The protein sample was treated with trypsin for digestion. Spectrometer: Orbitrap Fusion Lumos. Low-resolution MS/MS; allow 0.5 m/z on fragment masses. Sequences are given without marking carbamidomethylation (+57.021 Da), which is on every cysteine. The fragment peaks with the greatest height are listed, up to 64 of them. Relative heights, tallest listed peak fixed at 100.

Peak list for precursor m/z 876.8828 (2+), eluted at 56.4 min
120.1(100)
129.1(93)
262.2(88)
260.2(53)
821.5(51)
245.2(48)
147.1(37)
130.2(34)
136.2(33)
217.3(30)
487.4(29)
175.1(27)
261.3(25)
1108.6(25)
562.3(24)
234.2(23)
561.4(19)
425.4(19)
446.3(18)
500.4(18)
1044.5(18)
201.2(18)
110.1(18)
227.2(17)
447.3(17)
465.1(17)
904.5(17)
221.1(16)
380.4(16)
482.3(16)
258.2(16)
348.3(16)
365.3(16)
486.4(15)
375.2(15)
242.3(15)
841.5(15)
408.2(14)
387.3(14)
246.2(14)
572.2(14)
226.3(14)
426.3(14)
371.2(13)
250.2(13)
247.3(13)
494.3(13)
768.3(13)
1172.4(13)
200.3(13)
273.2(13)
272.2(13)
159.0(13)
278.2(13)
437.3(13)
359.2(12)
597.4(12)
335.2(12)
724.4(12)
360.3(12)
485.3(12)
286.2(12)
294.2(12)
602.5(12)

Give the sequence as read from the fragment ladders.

The neutral mass of the precursor (m/z 876.8828, 2+) is 1751.751 Da.

From a start of water plus a proton (19.018), the y ions read from the C-terminal end:
y1 147.1: +128.1 = K/Q
y2 260.2: +113.1 = L/I
y3 375.2: +115.0 = D
y4 446.3: +71.1 = A
y5 561.4: +115.1 = D
y6 724.4: +163.0 = Y
y7 821.5: +97.1 = P
y ion 1172.4: +350.9 = residues left unassigned
Step from the final y ion to the whole peptide (MH+): 580.4 = residues left unassigned

Here is the b series, read from the N-terminus and starting from a proton (1.007):
b2 262.2: +261.2 = a gap that fits C(+57.02) + T, or F + N, or M(+15.99) + N (order open)
b3 425.4: +163.2 = Y
b4 482.3: +56.9 = G

b 482.3 plus y 1172.4 differs from the neutral mass plus two protons by 99.1 = V

That gives (261.2 Da)YGV(350.9 Da)PYDADL(K/Q); these steps do not settle the rest. Any L could be I.

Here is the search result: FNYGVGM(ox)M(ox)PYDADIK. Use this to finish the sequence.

FN weighs 261.111, for the gap of 261.2.
GM(ox)M(ox) weighs 351.092, for the gap of 350.9.
Its calculated mass is 1751.753 Da, and the precursor gives 1751.751.

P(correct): 99%
Matched peaks: 129.1: y1-H2O, 136.2: imm. Y, 147.1: y1, 234.2: a2, 242.3: y2-H2O, 245.2: b2-NH3, 260.2: y2, 262.2: b2, 375.2: y3, 408.2: b3-NH3, 425.4: b3, 446.3: y4, 465.1: b4-NH3, 482.3: b4, 561.4: y5, 724.4: y6, 768.3: b7-NH3, 821.5: y7, 1172.4: y10